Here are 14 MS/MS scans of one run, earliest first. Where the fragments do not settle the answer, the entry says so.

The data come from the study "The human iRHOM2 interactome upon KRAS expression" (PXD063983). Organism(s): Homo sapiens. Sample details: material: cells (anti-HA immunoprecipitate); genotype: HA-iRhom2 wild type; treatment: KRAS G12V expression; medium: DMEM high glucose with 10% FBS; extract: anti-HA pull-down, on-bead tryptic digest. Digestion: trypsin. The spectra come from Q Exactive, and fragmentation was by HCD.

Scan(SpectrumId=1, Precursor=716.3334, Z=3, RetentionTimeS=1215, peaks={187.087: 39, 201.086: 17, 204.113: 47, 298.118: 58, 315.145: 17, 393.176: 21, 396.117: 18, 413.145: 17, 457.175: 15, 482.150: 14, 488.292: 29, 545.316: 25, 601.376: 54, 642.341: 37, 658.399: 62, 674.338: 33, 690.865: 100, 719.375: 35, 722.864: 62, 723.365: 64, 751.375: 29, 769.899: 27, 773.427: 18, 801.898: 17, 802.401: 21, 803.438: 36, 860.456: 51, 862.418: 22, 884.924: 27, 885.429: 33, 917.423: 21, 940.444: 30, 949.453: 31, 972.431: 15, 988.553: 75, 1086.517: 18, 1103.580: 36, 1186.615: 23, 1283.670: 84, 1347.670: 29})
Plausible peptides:
1) WQDDTGPPM[+15.9949]DKSDLGQK[+57.0215]R: 65%
2) WQDDTGPP[+15.9949]MDKSDLGQK[+57.0215]R: 5%
3) something unlisted: 30%
Annotation (top candidate): b(2)-NH3 at 298.12, b(2) at 315.15, b(3)-NH3 at 413.15, PPM[+15.9949]D internal at 457.18, y(3) at 488.29, y(4) at 545.32, y(11)-CH4SO++ at 642.34, y(5) at 658.40, y(11)++ at 674.34, y(12)-CH4SO++ at 690.87, y(13)-CH4SO++ at 719.38, y(12)++ at 722.86, y(12)++ M+1 at 723.37, y(13)++ at 751.38, y(14)-CH4SO++ at 769.90, y(6) at 773.43, y(14)++ at 801.90, y(14)++ M+1 at 802.40, y(7) at 860.46, y(8) at 988.55, y(9) at 1103.58, y(10)-CH4SO at 1186.62, y(11)-CH4SO at 1283.67, y(11) at 1347.67

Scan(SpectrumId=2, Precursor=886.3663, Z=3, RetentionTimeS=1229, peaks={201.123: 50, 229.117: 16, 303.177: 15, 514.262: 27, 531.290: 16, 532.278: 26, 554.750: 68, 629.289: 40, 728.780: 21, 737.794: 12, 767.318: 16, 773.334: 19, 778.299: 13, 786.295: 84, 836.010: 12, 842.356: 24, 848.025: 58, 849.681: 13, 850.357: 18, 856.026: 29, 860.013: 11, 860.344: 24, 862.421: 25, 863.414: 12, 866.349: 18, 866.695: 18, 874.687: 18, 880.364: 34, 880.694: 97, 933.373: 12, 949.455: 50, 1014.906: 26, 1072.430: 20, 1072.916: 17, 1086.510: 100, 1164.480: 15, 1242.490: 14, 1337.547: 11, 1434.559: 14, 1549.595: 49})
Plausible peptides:
1) DLERDSGC[+57.0215]C[+57.0215]VQNDHSGC[+57.0215]IQTQR and a sodium ion in place of a proton (+21.982 Da), position not fixed by the fragments: 90%
Species: Homo sapiens
Annotation: a(2) at 201.12, b(2) at 229.12, y(2) at 303.18, b(4) at 514.26, y(4) at 532.28, b(5) at 629.29, y(19)+++ at 767.32, b(7) at 773.33, b(13)++ at 786.30, y(21)+++ at 848.03, y(7) at 862.42, precursor-H2O+++ at 880.36, precursor-NH3+++ at 880.69, b(8) at 933.37, y(8) at 949.46, y(17)++ at 1014.91, y(18)++ at 1072.43, y(9) at 1086.51, y(11) at 1337.55, b(12) at 1434.56

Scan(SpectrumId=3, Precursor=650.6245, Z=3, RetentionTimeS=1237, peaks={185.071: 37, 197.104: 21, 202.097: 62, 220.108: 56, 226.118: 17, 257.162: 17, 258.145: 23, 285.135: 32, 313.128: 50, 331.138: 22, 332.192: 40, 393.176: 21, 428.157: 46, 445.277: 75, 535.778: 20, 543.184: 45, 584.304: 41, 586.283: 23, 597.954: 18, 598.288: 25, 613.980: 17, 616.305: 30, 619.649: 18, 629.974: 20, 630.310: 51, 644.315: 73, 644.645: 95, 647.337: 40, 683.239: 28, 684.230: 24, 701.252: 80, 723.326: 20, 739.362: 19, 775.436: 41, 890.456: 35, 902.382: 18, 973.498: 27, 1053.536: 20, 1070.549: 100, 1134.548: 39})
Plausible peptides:
1) W[+15.9949]QDDTGPPM[+15.9949]DKSDLGQK: 70%
2) something unlisted: 30%
Annotation: y(2)-H2O at 257.16, y(2)-NH3 at 258.15, b(2)-H2O at 313.13, b(2) at 331.14, y(3) at 332.19, b(3)-H2O at 428.16, y(4) at 445.28, b(4)-H2O at 543.18, y(11)-CH4SO++ at 584.30, y(11)++ at 616.31, y(6)-NH3 at 630.31, y(6) at 647.34, b(6)-H2O at 701.25, y(7) at 775.44, y(8) at 890.46, b(16)++ at 902.38, y(9)-CH4SO at 973.50, y(10)-CH4SO at 1070.55, y(10) at 1134.55

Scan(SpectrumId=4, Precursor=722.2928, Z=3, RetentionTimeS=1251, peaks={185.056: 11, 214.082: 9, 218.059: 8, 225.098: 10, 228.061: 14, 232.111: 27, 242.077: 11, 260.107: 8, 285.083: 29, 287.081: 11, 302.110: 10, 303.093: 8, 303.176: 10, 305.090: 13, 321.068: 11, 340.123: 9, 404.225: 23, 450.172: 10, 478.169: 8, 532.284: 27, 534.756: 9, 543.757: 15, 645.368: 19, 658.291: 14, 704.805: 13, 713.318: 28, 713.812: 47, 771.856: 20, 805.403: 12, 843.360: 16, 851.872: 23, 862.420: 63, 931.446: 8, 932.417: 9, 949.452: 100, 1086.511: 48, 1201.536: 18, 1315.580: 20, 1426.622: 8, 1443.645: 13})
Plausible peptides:
1) [+43.0058]-DSGC[+57.0215]C[+57.0215]VQNDHSGC[+57.0215]IQTQR: 85%
2) something unlisted: 15%
Intensity explained: 91%
Species: Homo sapiens
Annotation: GC[+57.0215] internal at 218.06, HS internal at 225.10, b(2)-H2O at 228.06, C[+57.0215]V-CO internal at 232.11, C[+57.0215]V internal at 260.11, b(3)-H2O at 285.08, SGC[+57.0215]-H2O internal at 287.08, b(3) at 303.09, y(2) at 303.18, SGC[+57.0215] internal at 305.09, C[+57.0215]C[+57.0215] internal at 321.07, DHS internal at 340.12, y(3) at 404.23, y(4) at 532.28, y(9)-H2O++ at 534.76, y(9)++ at 543.76, y(5) at 645.37, y(11)++ at 658.29, y(12)-H2O++ at 713.32, y(12)-NH3++ at 713.81, y(13)++ at 771.86, y(6) at 805.40, y(14)-NH3++ at 843.36, y(14)++ at 851.87, y(7) at 862.42, y(8)-H2O at 931.45, y(8)-NH3 at 932.42, y(8) at 949.45, y(9) at 1086.51, y(10) at 1201.54, y(11) at 1315.58, y(12)-NH3 at 1426.62, y(12) at 1443.65

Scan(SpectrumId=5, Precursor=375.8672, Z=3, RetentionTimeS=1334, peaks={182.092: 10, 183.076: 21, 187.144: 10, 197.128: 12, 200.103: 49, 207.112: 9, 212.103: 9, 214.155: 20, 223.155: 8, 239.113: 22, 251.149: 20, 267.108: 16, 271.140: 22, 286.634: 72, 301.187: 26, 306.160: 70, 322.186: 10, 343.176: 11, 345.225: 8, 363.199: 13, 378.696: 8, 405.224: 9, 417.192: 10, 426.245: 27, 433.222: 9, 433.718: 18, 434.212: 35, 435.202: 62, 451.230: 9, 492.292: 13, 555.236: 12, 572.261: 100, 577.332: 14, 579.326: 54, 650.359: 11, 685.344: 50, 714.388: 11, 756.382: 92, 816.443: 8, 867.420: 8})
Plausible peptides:
1) [+57.0215]-LAQALHEMR: 70%
2) something unlisted: 30%
Annotation: AQ internal at 200.10, a(2) at 214.16, LH-CO internal at 223.16, HE-CO internal at 239.11, LH internal at 251.15, HE internal at 267.11, AQA internal at 271.14, y(4)++ at 286.63, y(2) at 306.16, ALH internal at 322.19, y(5)++ at 343.18, y(6)++ at 378.70, y(3)-H2O at 417.19, y(7)-H2O++ at 433.72, y(7)-NH3++ at 434.21, y(3) at 435.20, ALHE internal at 451.23, y(4)-NH3 at 555.24, y(4) at 572.26, y(5) at 685.34, y(6) at 756.38, y(7)-NH3 at 867.42

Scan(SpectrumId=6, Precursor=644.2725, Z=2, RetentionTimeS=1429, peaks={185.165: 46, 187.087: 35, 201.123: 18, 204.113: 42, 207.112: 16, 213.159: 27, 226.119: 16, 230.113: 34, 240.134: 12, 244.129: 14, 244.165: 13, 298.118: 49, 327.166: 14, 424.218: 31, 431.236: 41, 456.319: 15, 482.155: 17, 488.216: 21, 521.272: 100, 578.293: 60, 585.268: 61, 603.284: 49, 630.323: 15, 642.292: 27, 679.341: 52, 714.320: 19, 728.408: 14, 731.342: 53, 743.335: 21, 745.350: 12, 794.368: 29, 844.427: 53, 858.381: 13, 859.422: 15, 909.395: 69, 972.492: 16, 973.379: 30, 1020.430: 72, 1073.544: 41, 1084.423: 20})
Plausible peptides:
1) WQDDTGPPM[+15.9949]D[-18.0106]K: 75%
2) something unlisted: 25%
Annotation: y(2)-H2O at 226.12, y(2) at 244.13, b(2)-NH3 at 298.12, y(3)-CH4SO at 327.17, y(4)-CH4SO at 424.22, y(4) at 488.22, y(5)-CH4SO at 521.27, y(6)-CH4SO at 578.29, y(5) at 585.27, y(6) at 642.29, y(7)-CH4SO at 679.34, y(7) at 743.34, y(8)-CH4SO at 794.37, y(9)-CH4SO at 909.40, y(9) at 973.38, y(10)-NH3 at 1084.42

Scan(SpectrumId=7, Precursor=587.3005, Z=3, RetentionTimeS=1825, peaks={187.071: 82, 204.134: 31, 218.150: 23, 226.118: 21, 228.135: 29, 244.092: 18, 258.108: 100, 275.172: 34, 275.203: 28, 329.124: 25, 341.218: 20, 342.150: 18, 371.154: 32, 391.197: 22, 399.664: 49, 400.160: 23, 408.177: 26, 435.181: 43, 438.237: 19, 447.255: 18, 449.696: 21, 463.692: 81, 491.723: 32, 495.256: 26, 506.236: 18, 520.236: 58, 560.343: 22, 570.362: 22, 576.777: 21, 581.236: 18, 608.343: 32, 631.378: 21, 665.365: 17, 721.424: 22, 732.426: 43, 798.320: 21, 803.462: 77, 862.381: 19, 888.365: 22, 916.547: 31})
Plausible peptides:
1) C[+57.0215]K[+57.0215]AEHDQLLLNYAK: 55%
2) [+57.0215]-C[+57.0215]KAEHDQLLLNYAK: 10%
3) C[+57.0215]KAEH[+57.0215]DQLLLNYAK: 5%
4) something unlisted: 30%
Annotation (top candidate): y(2) at 218.15, b(2)-NH3 at 329.12, LLN internal at 341.22, b(5)++ at 342.15, LNY internal at 391.20, b(6)++ at 399.66, b(7)++ at 463.69, y(4) at 495.26, b(8)++ at 520.24, b(9)++ at 576.78, y(5) at 608.34, y(6) at 721.42, b(6) at 798.32

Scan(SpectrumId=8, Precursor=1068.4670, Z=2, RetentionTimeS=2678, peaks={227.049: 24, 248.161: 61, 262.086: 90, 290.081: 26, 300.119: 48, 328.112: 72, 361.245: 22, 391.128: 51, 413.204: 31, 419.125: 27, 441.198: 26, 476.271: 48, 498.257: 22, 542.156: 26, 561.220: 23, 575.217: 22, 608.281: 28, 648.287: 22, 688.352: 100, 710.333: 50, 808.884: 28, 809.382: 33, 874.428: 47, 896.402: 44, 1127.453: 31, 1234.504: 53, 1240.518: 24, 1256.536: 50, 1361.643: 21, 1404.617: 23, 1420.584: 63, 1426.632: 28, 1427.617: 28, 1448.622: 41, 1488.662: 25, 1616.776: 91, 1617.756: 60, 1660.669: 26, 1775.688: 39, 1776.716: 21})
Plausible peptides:
1) TC[+57.0215]EEPASSGAHIWPDDITK and a sodium ion in place of a proton (+21.982 Da), position not fixed by the fragments: 90%
Species: Homo sapiens
Annotation: y(2) at 248.16, b(2) at 262.09, C[+57.0215]E internal at 290.08, y(3) at 361.25, b(3) at 391.13, C[+57.0215]EE internal at 419.13, y(4) at 476.27, y(6) at 710.33, y(15)++ at 808.88, y(15)++ M+1 at 809.38, y(7) at 896.40, b(11) at 1127.45, b(12) at 1240.52, y(12) at 1361.64, y(15) at 1616.78, b(15) at 1660.67, b(16) at 1775.69

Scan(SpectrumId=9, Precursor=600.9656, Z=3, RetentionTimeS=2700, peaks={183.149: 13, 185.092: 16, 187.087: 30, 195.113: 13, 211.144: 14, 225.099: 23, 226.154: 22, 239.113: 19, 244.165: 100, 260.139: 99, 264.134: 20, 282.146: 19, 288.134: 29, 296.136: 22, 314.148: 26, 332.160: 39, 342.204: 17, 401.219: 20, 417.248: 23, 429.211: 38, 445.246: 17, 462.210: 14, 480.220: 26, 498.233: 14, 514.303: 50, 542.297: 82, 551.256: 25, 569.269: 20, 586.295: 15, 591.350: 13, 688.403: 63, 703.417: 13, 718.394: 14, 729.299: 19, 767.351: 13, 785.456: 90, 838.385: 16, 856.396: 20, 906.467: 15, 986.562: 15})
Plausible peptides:
1) TWAAH[+15.9949]TTAC[+57.0215]PPSFLPK: 30%
2) TW[+15.9949]AAHTTAC[+57.0215]PPSFLPK: 10%
3) something unlisted: 60%
Annotation (top candidate): y(2)-H2O at 226.15, y(2) at 244.17, a(2) at 260.14, PPS-H2O internal at 264.13, PPS internal at 282.15, b(2) at 288.13, AAH[+15.9949] internal at 296.14, PSF-H2O internal at 314.15, PSF internal at 332.16, PPSF internal at 429.21, PSFL internal at 445.25, PPSFL internal at 542.30, y(5) at 591.35, y(6) at 688.40, b(7)-H2O at 767.35, y(7) at 785.46, b(8)-H2O at 838.39, b(8) at 856.40

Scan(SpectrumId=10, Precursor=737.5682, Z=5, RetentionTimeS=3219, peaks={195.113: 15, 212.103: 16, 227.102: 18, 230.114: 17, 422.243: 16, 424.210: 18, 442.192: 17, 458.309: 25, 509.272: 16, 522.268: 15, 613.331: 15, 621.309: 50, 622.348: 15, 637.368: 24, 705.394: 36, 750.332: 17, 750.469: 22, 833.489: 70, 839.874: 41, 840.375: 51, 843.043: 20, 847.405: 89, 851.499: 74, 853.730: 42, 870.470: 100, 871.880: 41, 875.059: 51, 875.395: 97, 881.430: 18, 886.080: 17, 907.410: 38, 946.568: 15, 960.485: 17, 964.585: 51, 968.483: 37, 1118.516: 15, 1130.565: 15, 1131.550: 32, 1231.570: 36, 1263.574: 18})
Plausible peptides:
1) KPPNLSITIPPPEKETQAPGEQDSM[+15.9949]LPEGFQNR + a sodium ion in place of a proton (+21.982 Da) (site open): 35%
2) something unlisted: 65%
Annotation: PP internal at 195.11, PN internal at 212.10, PE internal at 227.10, TQ internal at 230.11, PPNL internal at 422.24, y(7)++ at 424.21, PPNLS internal at 509.27, y(5) at 621.31, b(6) at 637.37, b(8)-H2O at 833.49, y(15)-CH4SO++ at 839.87, y(15)-CH4SO++ M+1 at 840.38, y(7) at 847.41, b(8) at 851.50, y(15)++ at 871.88, y(23)+++ at 875.06, y(16)-CH4SO++ at 875.40, y(16)++ at 907.41, b(9)-H2O at 946.57, y(8) at 960.49, b(9) at 964.59, y(10)-CH4SO at 1130.57, y(22)-CH4SO++ at 1231.57, y(22)++ at 1263.57

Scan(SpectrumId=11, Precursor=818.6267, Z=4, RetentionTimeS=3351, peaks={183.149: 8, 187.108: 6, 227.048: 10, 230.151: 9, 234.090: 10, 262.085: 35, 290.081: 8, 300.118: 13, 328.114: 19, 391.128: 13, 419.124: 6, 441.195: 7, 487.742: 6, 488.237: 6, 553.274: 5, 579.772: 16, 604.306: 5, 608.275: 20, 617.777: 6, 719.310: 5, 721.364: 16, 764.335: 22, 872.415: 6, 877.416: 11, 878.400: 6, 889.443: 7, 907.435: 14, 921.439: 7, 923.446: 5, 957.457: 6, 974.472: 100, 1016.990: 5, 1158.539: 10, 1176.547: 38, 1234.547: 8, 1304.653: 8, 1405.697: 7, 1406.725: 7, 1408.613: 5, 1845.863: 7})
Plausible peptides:
1) TC[+57.0215]EEPASSGAHIWPDDITKW[+15.9949]PIC[+57.0215]TEQAR: 40%
2) something unlisted: 60%
Annotation: TK internal at 230.15, a(2) at 234.09, b(2) at 262.09, C[+57.0215]E internal at 290.08, PDD internal at 328.11, b(3) at 391.13, C[+57.0215]EE internal at 419.12, PDDI internal at 441.20, y(8)++ at 487.74, y(9)-H2O++ at 579.77, y(5) at 604.31, y(6) at 764.34, y(7) at 877.42, y(15)++ at 923.45, y(8)-NH3 at 957.46, y(8) at 974.47, y(9)-H2O at 1158.54, y(9) at 1176.55, y(10) at 1304.65, y(11) at 1405.70, b(13)-H2O at 1408.61, y(15) at 1845.86

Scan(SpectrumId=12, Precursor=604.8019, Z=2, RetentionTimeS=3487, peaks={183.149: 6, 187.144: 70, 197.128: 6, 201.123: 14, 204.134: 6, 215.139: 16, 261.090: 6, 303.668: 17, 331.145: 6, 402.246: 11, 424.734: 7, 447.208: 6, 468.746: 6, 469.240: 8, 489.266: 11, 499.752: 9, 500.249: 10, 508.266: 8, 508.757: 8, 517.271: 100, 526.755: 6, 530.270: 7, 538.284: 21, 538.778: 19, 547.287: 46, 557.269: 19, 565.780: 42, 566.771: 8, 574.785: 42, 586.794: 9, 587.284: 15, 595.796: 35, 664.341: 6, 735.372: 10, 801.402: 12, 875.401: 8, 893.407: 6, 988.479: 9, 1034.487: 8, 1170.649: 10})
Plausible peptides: unidentified

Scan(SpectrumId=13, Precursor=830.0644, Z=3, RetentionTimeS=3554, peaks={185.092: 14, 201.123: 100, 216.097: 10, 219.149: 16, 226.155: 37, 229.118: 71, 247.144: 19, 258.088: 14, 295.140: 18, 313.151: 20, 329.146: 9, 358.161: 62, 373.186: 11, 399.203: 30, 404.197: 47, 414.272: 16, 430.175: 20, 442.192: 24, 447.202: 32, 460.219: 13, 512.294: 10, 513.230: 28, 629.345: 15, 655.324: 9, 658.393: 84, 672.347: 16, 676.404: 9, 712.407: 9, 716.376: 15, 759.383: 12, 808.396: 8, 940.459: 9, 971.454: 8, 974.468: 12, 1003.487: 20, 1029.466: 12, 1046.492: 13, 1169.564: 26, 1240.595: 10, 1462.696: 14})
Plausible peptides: unassigned

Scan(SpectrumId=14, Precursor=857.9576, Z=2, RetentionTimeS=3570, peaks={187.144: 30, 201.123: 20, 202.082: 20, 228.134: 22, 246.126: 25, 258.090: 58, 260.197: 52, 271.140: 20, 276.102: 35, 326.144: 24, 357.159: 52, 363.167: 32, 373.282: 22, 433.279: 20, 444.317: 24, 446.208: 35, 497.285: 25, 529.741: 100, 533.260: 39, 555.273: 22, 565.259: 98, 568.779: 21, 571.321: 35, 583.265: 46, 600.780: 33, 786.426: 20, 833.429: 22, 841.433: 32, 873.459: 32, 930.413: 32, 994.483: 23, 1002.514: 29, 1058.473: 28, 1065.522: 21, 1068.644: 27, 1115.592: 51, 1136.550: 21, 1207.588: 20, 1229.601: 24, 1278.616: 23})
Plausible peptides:
1) [+57.0215]-MSVAHM[+15.9949]SLQAAAALLK: 40%
2) M[+57.0215]SVAHM[+15.9949]SLQAAAALLK: 35%
3) something unlisted: 25%
Annotation (top candidate): SL internal at 201.12, b(2)-H2O at 258.09, y(2) at 260.20, QAA internal at 271.14, b(2) at 276.10, b(3)-H2O at 357.16, y(3) at 373.28, y(4) at 444.32, b(4) at 446.21, b(9)++ at 529.74, a(5) at 555.27, b(10)++ at 565.26, b(5) at 583.27, b(11)++ at 600.78, b(8) at 930.41, b(9)-CH4SO at 994.48, b(9) at 1058.47, y(11)-CH4SO at 1068.64, b(11)-CH4SO at 1136.55, b(12)-CH4SO at 1207.59